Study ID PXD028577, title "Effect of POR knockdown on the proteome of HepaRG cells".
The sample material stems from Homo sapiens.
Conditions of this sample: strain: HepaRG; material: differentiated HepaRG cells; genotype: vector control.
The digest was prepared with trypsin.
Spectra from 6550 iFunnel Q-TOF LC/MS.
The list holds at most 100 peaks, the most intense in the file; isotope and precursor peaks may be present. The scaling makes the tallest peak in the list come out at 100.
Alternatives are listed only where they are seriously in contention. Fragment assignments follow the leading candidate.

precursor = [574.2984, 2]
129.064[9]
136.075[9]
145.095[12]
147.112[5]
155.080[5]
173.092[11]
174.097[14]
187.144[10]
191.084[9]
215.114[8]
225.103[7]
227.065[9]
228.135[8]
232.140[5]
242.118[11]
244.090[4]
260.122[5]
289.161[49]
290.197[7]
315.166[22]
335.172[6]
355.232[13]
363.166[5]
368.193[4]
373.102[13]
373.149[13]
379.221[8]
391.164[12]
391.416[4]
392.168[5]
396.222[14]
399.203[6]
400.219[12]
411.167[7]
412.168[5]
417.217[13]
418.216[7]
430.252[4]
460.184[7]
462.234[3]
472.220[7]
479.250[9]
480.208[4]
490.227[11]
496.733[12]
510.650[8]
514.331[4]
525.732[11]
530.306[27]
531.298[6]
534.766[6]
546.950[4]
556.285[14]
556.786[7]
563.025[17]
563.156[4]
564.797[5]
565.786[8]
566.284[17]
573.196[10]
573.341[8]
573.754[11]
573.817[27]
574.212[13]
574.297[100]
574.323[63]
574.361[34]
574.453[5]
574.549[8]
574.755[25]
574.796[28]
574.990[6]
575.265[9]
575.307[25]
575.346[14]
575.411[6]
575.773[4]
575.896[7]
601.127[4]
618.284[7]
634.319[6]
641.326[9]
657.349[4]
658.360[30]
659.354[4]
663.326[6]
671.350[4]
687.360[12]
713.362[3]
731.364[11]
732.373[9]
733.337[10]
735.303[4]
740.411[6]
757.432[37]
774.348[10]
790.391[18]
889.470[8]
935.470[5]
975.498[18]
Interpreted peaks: y2 232.140, y3 289.161, y4 417.217, y5 530.306, y6 658.360, y7 757.432, y7^2+ 379.221, y9 975.498, b2 173.092, b3 260.122, b4 391.164, b5 490.227, b6 618.284, b7 731.364, y2-NH3 215.114, y6-NH3 641.326, y7-NH3 740.411, y9-H2O^2+ 479.250, b2-H2O 155.080, b3-H2O 242.118, b4-H2O 373.149, b5-H2O 472.220, b7-H2O 713.362, a2 145.095, a4 363.166, a5 462.234, prec-NH3^2+ 565.786, prec^2+ 574.297, int(VQ) 228.135, b4 isotope 392.168, b7 isotope 732.373
Candidate: ATSMVQLQGGR
Match confidence: confident
Competing matches: none in contention
Formula: C46H82N16O16S
Explained intensity: 39%
Backbone bonds with an ion: 8 of 10
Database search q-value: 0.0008
Neutral mass: 1146.582 Da
Termini: one end was not made by the enzyme
Order not shown by the fragments: A1-T2, G10-R11